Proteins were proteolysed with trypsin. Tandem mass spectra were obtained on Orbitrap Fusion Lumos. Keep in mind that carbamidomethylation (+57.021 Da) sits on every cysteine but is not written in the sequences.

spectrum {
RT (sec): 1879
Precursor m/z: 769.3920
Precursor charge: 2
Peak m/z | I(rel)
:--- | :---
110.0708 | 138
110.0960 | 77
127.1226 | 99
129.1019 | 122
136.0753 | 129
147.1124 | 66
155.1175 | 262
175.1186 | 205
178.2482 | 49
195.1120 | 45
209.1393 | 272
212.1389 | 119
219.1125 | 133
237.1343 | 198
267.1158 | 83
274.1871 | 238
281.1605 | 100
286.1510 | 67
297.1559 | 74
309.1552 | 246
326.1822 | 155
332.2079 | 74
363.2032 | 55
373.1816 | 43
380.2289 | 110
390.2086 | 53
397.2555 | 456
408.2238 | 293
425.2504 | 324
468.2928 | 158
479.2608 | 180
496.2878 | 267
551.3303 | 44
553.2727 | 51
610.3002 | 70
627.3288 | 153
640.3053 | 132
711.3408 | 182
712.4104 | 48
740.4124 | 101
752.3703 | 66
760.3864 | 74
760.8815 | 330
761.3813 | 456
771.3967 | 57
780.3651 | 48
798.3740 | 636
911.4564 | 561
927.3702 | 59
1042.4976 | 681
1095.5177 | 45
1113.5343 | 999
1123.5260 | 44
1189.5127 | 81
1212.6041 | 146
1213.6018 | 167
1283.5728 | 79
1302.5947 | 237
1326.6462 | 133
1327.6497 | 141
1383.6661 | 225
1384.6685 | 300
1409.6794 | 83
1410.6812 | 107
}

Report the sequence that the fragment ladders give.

The precursor ion at m/z 769.3920 carries charge 2+, so its neutral mass is 1536.769 Da.

y fragments, read from the C-terminus, starting with one water and one proton (19.018):
y1 175.1186: +156.1008 = R
y3 390.2086: +215.0900 = maybe N + T, or Q + S; order not shown
y4 553.2727: +163.0641 = Y
y5 640.3053: +87.0326 = S
y6 711.3408: +71.0355 = A
y7 798.3740: +87.0332 = S
y8 911.4564: +113.0824 = L/I
y9 1042.4976: +131.0412 = M
y10 1113.5343: +71.0367 = A
y11 1212.6041: +99.0698 = V
y12 1326.6462: +114.0421 = N
y13 1383.6661: +57.0199 = G
Mass difference, last y ion to MH+: 154.11 = K with the terminal +26.02

b ions read from the N-terminal end; the starting point is a proton (1.007):
b1 155.1175: +154.1102 = K with the terminal +26.02
b2 212.1389: +57.0214 = G
b3 326.1822: +114.0433 = N
b4 425.2504: +99.0682 = V
b5 496.2878: +71.0374 = A
b6 627.3288: +131.0410 = M
b7 740.4124: +113.0836 = L/I

Result: [+26.0157]-KGNVAMLSASY(215.0900 Da)R, incomplete where a mass is shown. L = Leu or Ile.

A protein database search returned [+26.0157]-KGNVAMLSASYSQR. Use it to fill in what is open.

215.0900 Da is SQ, whose residues add up to 215.091.
Peptide mass: 1536.772 Da (calculated).

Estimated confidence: 90%
Peak identities:
1113.5343,y10
1042.4976,y9
798.3740,y7
911.4564,y8
397.2555,a4
761.3813,parent-NH3++ isotope
760.8815,parent-NH3++
425.2504,b4
1384.6685,y13 isotope
408.2238,b4-NH3
496.2878,b5
155.1175,b1
309.1552,b3-NH3
1383.6661,y13
175.1186,y1
711.3408,y6
479.2608,b5-NH3
1213.6018,y11 isotope
468.2928,a5
326.1822,b3
627.3288,b6
1212.6041,y11
1327.6497,y12 isotope
1326.6462,y12
640.3053,y5
136.0753,Imm-Y
212.1389,b2
740.4124,b7
127.1226,a1
760.3864,parent-H2O++
610.3002,b6-NH3
286.1510,y2-NH3
390.2086,y3
553.2727,y4
780.3651,y7-H2O
195.1120,b2-NH3
1095.5177,y10-H2O
373.1816,y3-NH3